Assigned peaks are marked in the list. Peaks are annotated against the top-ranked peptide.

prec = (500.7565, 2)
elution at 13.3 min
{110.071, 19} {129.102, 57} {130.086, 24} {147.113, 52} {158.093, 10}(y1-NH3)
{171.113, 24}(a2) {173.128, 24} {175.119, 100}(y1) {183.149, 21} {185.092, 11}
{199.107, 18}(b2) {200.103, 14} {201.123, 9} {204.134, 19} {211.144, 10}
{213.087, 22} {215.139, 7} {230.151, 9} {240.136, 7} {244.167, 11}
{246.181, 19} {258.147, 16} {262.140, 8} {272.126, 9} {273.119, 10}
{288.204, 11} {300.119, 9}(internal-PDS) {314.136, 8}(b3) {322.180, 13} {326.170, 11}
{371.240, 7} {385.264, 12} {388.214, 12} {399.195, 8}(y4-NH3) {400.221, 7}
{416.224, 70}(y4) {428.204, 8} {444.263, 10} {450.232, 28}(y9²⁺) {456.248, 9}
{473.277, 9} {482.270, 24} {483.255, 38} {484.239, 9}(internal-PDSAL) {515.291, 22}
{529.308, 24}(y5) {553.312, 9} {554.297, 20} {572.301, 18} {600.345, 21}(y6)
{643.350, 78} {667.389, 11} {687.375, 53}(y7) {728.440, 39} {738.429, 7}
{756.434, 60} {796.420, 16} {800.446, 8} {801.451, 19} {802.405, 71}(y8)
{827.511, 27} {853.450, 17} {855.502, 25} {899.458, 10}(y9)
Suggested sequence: TPDSALPGSR, probability 99%
PTMs: none | Formula: C41H69N13O16 | Bond coverage: 7 of 9 | Protein's organism: Bos taurus | Residues the ladder does not order: P7-S9

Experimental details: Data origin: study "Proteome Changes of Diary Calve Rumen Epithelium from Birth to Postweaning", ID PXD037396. Origin (species): Bos taurus. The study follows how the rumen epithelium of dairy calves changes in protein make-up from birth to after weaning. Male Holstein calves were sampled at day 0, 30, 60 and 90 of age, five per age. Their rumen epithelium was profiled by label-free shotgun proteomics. Sample details: strain: Holstein; material: rumen epithelium. The enzyme used for digestion was trypsin. How were the spectra acquired? On Q Exactive HF, using HCD.